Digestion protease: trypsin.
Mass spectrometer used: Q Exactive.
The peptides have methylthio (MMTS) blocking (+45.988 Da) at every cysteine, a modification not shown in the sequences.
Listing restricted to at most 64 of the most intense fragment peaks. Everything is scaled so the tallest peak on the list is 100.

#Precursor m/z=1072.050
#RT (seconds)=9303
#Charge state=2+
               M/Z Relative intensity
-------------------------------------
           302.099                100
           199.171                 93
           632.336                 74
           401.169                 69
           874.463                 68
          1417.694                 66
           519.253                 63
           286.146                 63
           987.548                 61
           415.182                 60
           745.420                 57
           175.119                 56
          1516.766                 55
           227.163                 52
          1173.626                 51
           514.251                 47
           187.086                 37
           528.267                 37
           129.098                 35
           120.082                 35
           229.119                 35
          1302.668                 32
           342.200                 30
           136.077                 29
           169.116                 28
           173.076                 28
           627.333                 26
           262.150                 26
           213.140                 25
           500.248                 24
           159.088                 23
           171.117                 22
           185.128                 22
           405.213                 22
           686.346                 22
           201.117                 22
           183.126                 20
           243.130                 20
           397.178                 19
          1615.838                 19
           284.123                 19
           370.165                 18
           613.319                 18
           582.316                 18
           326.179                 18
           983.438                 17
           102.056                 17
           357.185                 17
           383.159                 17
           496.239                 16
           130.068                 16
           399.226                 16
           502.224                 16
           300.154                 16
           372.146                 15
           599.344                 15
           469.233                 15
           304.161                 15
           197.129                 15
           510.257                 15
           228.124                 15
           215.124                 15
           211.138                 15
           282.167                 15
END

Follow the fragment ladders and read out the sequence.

The precursor, m/z 1072.050 with charge state 2+, has neutral mass 2142.085 Da.

y series from the C-terminal end, starting value H2O + H+ (19.018):
y1 175.119: +156.101 = R
y2 304.161: +129.042 = E
y3 405.213: +101.052 = T
y4 519.253: +114.040 = N
y5 632.336: +113.083 = L/I
y6 745.420: +113.084 = L/I
y7 874.463: +129.043 = E
y8 987.548: +113.085 = L/I
y9 1173.626: +186.078 = W
y10 1302.668: +129.042 = E
y11 1417.694: +115.026 = D
y12 1516.766: +99.072 = V
y13 1615.838: +99.072 = V
Gap from the last y ion to MH+: 527.25 = a gap, not read here

Reading the b ions from the N-terminus, with a proton (1.007) as the start:
b? 342.200: +341.193 = a gap, not read here
b? 399.226: +57.026 = G
b? 528.267: +129.041 = E
b? 627.333: +99.066 = V

Sequence with mass gaps: (341.193 Da)GEVVDEWLELLNTER. Read L as L or I.

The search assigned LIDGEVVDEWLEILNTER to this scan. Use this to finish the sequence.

The gap of 341.193 is LID, calculated 341.195.
Total: 2142.084 Da calculated, 2142.085 Da from the precursor.

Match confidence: firm, 99%
Marked peaks: imm. E at 102.056 | y1 at 175.119 | int. ID at 229.119 | int. DGE at 302.099 | y2 at 304.161 | b3 at 342.200 | b4 at 399.226 | int. DGEV at 401.169 | y3 at 405.213 | int. IDGE at 415.182 | y4-NH3 at 502.224 | b5-H2O at 510.257 | y4 at 519.253 | b5 at 528.267 | a6 at 599.344 | b6 at 627.333 | y5 at 632.336 | y6 at 745.420 | y7 at 874.463 | y8 at 987.548 | y9 at 1173.626 | y10 at 1302.668 | y11 at 1417.694 | y12 at 1516.766 | y13 at 1615.838